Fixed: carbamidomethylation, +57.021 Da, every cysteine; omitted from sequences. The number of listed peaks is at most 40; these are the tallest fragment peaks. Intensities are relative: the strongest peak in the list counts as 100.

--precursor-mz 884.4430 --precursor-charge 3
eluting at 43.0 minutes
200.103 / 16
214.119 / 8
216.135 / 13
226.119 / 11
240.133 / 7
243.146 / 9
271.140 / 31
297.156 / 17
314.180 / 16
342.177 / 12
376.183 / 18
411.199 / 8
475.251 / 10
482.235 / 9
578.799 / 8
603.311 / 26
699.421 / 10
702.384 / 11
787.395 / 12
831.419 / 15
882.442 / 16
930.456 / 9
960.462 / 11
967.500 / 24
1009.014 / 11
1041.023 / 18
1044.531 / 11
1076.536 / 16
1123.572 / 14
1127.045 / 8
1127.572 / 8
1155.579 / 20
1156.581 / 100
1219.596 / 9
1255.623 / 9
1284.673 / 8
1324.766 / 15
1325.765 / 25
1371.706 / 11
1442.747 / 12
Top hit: AAAGAGTAM(+15.99)GLSSFASKPVEEVGAVNDK (fairly confident)
Chemical formula: C112H183N31O41S
Precursor error: +6.2 ppm
Cleavages seen: 18 of 27
Precursor neutral mass: 2650.307 Da
Residues whose order the peaks leave open: G10-L11, S12-F14, P18-V19, G23-A24, N26-K28
Assigned peaks: 200.103 = internal AAG | 214.119 = b3 | 216.135 = internal SK | 243.146 = a4 | 271.140 = b4 | 314.180 = a5 | 342.177 = b5 | 376.183 = y3 | 475.251 = y4 | 482.235 = b7-H2O | 578.799 = y11²⁺ | 603.311 = y6 | 702.384 = y7 | 831.419 = y8 | 882.442 = y17²⁺ | 930.456 = y18-NH3²⁺ | 960.462 = y9 | 967.500 = y19²⁺ | 1009.014 = y20-CH4SO²⁺ | 1041.023 = y20²⁺ | 1044.531 = y21-CH4SO²⁺ | 1076.536 = y21²⁺ | 1123.572 = y23-CH4SO²⁺ | 1127.045 = y22²⁺ | 1155.579 = y23²⁺ | 1156.581 = y11 | 1219.596 = y25²⁺ | 1284.673 = y12 | 1371.706 = y13 | 1442.747 = y14

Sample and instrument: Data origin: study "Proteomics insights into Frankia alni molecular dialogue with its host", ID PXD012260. Species: Frankia alni ACN14a. Sample details: strain: ACN14a. Enzyme: trypsin. Source instrument: Q Exactive.